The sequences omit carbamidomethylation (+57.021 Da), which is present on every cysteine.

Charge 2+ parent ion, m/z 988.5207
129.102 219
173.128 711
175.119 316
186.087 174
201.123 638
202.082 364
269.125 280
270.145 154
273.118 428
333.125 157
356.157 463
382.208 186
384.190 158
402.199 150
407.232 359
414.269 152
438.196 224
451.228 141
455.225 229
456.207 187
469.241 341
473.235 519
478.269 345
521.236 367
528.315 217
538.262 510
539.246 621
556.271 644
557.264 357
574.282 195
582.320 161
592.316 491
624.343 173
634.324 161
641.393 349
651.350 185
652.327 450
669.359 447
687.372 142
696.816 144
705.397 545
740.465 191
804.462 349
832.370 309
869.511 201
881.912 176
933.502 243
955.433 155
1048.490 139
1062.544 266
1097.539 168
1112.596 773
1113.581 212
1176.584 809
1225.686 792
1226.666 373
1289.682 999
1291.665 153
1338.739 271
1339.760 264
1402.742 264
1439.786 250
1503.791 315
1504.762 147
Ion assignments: 407.232 = y3 +M(+15.99)LK, 478.269 = y4 +A, 592.316 = y5 +N, 705.397 = y6 +L, 804.462 = y7 +V, 933.502 = y8 +E, 1062.544 = y9 +E, 1176.584 = y10 +N, 1289.682 = y11 +I, 1402.742 = y12 +I, 1503.791 = y13 +T, 201.123 = b2 +SL, 402.199 = b4 +SN, 473.235 = b5 +A, 574.282 = b6 +T, 687.372 = b7 +I, 129.102 = y1-H2O, 414.269 = y4-CH4SO, 528.315 = y5-CH4SO, 641.393 = y6-CH4SO, 740.465 = y7-CH4SO, 869.511 = y8-CH4SO, 1112.596 = y10-CH4SO, 1225.686 = y11-CH4SO, 270.145 = b3-H2O, 384.190 = b4-H2O, 455.225 = b5-H2O, 456.207 = b5-NH3, 556.271 = b6-H2O, 557.264 = b6-NH3, 669.359 = b7-H2O, 173.128 = a2, 186.087 = int(NA), 202.082 = int(SN), 273.118 = int(SNA), 333.125 = int(NAM(+15.99))
Possible sequences:
1) SLSNATIINEEVLNAM(+15.99)LK | 99%
PTMs: oxidation on M16; Formula: C84H146N22O30S; Theoretical neutral mass: 1975.0296 Da; Intensity explained: 65%; Cleavages seen: 13 of 17; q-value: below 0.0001; Source protein: Signal recognition particle subunit SRP54 (SRP54, P61011); Residues: 16-33; Precursor neutral mass: 1975.027 Da; Residues the ladder does not order: S1-L2, S3-N4, M16-K18

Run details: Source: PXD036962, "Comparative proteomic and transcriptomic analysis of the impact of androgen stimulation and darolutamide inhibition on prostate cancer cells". Origin (species): Homo sapiens. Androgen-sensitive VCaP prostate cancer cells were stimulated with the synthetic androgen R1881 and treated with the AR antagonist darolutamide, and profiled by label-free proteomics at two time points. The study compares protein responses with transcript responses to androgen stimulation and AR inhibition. Recorded for this sample: strain: VCaP; material: prostate cancer cell line. Protease: trypsin. The measurements used Q Exactive Plus as the mass spectrometer and HCD for fragmentation.